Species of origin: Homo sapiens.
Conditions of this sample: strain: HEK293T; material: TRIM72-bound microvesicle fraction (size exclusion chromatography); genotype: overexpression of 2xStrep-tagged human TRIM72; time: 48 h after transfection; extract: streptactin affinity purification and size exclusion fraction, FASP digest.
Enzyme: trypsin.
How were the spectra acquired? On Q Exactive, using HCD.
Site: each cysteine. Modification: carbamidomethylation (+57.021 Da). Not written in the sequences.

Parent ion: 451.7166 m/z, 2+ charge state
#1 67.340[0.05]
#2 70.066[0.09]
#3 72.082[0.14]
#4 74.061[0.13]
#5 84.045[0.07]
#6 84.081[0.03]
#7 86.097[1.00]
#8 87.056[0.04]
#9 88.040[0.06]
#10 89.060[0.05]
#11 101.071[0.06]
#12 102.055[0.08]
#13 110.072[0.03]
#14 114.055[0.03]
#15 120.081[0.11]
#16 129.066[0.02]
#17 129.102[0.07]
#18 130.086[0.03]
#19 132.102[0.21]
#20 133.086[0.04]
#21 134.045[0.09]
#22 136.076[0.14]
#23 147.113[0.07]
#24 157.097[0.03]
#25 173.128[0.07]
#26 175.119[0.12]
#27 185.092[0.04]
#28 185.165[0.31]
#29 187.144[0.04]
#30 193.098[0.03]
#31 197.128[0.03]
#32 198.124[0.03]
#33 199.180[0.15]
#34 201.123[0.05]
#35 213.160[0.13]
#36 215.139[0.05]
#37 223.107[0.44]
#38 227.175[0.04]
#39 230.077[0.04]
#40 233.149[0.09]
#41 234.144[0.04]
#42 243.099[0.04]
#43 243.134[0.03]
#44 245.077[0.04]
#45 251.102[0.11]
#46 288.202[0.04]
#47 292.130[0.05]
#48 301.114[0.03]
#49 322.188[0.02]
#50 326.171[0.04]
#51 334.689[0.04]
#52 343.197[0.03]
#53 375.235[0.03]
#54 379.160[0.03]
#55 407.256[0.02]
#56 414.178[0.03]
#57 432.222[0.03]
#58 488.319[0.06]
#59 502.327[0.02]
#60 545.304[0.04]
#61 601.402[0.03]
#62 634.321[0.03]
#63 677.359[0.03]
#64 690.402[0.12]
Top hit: SYAGYQTL, almost certain, 98%
Mass error: +0.6 ppm
Cleavages seen: 4 of 7
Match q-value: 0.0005
Fragment assignments:
#1 67.340[0.05] <?>
#2 70.066[0.09] <?>
#3 72.082[0.14] <?>
#4 74.061[0.13] <Imm-T>
#5 84.045[0.07] <Imm-Q-NH3>
#6 84.081[0.03] <?>
#7 86.097[1.00] <Imm-L/I>
#8 87.056[0.04] <?>
#9 88.040[0.06] <?>
#10 89.060[0.05] <?>
#11 101.071[0.06] <Imm-Q>
#12 102.055[0.08] <?>
#13 110.072[0.03] <?>
#14 114.055[0.03] <?>
#15 120.081[0.11] <?>
#16 129.066[0.02] <int. AG>
#17 129.102[0.07] <?>
#18 130.086[0.03] <?>
#19 132.102[0.21] <y1>
#20 133.086[0.04] <?>
#21 134.045[0.09] <?>
#22 136.076[0.14] <Imm-Y>
#23 147.113[0.07] <?>
#24 157.097[0.03] <?>
#25 173.128[0.07] <?>
#26 175.119[0.12] <?>
#27 185.092[0.04] <?>
#28 185.165[0.31] <?>
#29 187.144[0.04] <?>
#30 193.098[0.03] <?>
#31 197.128[0.03] <?>
#32 198.124[0.03] <?>
#33 199.180[0.15] <?>
#34 201.123[0.05] <?>
#35 213.160[0.13] <?>
#36 215.139[0.05] <y2-H2O>
#37 223.107[0.44] <a2>
#38 227.175[0.04] <?>
#39 230.077[0.04] <?>
#40 233.149[0.09] <y2>
#41 234.144[0.04] <?>
#42 243.099[0.04] <?>
#43 243.134[0.03] <?>
#44 245.077[0.04] <?>
#45 251.102[0.11] <b2>
#46 288.202[0.04] <?>
#47 292.130[0.05] <int. YQ>
#48 301.114[0.03] <?>
#49 322.188[0.02] <?>
#50 326.171[0.04] <?>
#51 334.689[0.04] <?>
#52 343.197[0.03] <y3-H2O>
#53 375.235[0.03] <?>
#54 379.160[0.03] <b4>
#55 407.256[0.02] <?>
#56 414.178[0.03] <?>
#57 432.222[0.03] <?>
#58 488.319[0.06] <?>
#59 502.327[0.02] <?>
#60 545.304[0.04] <?>
#61 601.402[0.03] <?>
#62 634.321[0.03] <y6-H2O>
#63 677.359[0.03] <?>
#64 690.402[0.12] <?>